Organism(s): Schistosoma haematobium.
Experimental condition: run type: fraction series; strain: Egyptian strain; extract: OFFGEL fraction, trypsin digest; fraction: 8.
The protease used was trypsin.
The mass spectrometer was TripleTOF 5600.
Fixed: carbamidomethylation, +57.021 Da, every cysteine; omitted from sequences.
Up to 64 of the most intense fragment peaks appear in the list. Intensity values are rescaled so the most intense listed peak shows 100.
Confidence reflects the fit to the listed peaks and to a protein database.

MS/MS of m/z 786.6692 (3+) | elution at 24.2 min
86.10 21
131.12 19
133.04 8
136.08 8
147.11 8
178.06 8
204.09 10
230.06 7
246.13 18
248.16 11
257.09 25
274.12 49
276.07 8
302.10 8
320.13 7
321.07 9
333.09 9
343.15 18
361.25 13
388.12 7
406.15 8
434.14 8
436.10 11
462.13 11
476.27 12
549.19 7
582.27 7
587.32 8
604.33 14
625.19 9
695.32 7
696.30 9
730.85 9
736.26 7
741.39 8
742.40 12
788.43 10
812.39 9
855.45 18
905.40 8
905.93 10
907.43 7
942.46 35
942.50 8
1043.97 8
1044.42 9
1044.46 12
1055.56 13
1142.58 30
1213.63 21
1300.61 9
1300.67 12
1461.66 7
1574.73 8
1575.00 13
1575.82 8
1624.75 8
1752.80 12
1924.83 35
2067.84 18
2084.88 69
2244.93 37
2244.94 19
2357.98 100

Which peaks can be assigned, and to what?
86.10 [imm(L/I)]; 133.04 [imm(C(cam))]; 136.08 [imm(Y)]; 147.11 [y1]; 246.13 [a2]; 248.16 [y2]; 274.12 [b2]; 276.07 [internal-CD]; 321.07 [internal-CC]; 361.25 [y3]; 406.15 [a3]; 436.10 [internal-CCD]; 462.13 [internal-CDGE]; 476.27 [y4]; 549.19 [b4]; 604.33 [y5]; 730.85 [y13^2]; 741.39 [y6]; 812.39 [y14^2]; 855.45 [y7]; 905.40 [y16^2]; 942.46 [y8]; 1055.56 [y9]; 1142.58 [y10]; 1213.63 [y11]; 1300.67 [y12]; 1752.80 [y15]; 1924.83 [y17]; 2067.84 [y18-NH3]; 2084.88 [y18]; 2244.93 [y19]; 2357.98 [prec]

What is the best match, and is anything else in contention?
LCCDGEYCSASISNHQDLTK, 0.99